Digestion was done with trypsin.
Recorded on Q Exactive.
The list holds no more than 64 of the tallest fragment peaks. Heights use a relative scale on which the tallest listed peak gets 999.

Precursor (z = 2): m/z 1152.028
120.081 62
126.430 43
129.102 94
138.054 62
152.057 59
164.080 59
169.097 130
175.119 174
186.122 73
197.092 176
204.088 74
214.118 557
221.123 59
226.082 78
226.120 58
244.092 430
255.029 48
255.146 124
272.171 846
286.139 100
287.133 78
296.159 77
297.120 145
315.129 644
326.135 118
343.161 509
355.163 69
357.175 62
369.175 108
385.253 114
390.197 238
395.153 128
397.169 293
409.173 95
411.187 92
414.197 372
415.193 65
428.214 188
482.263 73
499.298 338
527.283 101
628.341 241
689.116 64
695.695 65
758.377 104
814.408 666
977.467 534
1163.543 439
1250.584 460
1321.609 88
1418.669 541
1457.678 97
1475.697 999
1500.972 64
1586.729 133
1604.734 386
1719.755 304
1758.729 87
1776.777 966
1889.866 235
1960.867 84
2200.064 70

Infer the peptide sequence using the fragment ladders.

The uncharged mass of the precursor at m/z 1152.028 (2+) is 2302.041 Da.

Start at 19.018 (water plus a proton) and follow the y series from the C-terminus:
y1 175.119: +156.101 = R
y2 272.171: +97.052 = P
y3 385.253: +113.082 = L/I
y4 499.298: +114.045 = N
y5 628.341: +129.043 = E
y ion 814.408: +186.067 = possibly W, or A + D, or E + G
y ion 977.467: +163.059 = Y
y ion 1163.543: +186.076 = W
y ion 1250.584: +87.041 = S
y ion 1321.609: +71.025 = A
y ion 1418.669: +97.060 = P
y ion 1475.697: +57.028 = G
y ion 1604.734: +129.037 = E
y ion 1719.755: +115.021 = D
y ion 1776.777: +57.022 = G
y ion 1889.866: +113.089 = L/I
What remains between the final y ion and the whole peptide (MH+)? 413.18 = a stretch that the mass alone does not identify

b ions in order from the N-terminus, measured from a proton (1.007):
b2 214.118: +213.111 = possibly G + R, or N + V
b3 343.161: +129.043 = E
b4 414.197: +71.036 = A
b5 527.283: +113.086 = L/I

Putting the steps together: [213.111 Da]EALGDEGPASWY[186.067 Da]ENLPR. This is not a full sequence. Any L could be I.

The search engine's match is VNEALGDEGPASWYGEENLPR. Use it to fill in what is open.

VN weighs 213.111, for the gap of 213.111.
GE weighs 186.064, for the gap of 186.067.
Whole peptide: calculated 2302.050 Da, measured 2302.041.

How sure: very high
Peak annotations: 175.119: y1+, 272.171: y2+, 385.253: y3+, 499.298: y4+, 628.341: y5+, 814.408: y7+, 977.467: y8+, 1163.543: y9+, 1250.584: y10+, 1321.609: y11+, 1418.669: y12+, 1475.697: y13+, 1604.734: y14+, 1719.755: y15+, 1776.777: y16+, 1889.866: y17+, 214.118: b2+, 343.161: b3+, 414.197: b4+, 527.283: b5+, 255.146: y2-NH3+, 1457.678: y13-H2O+, 1586.729: y14-H2O+, 197.092: b2-NH3+, 326.135: b3-NH3+, 397.169: b4-NH3+, 186.122: a2+, 169.097: internal-PA, 226.082: internal-NE-H2O, 226.120: internal-GPA, 244.092: internal-NE, 286.139: internal-LGD, 297.120: internal-NEA-H2O, 315.129: internal-NEA, 355.163: internal-EGPA, 357.175: internal-ENL, 428.214: internal-NEAL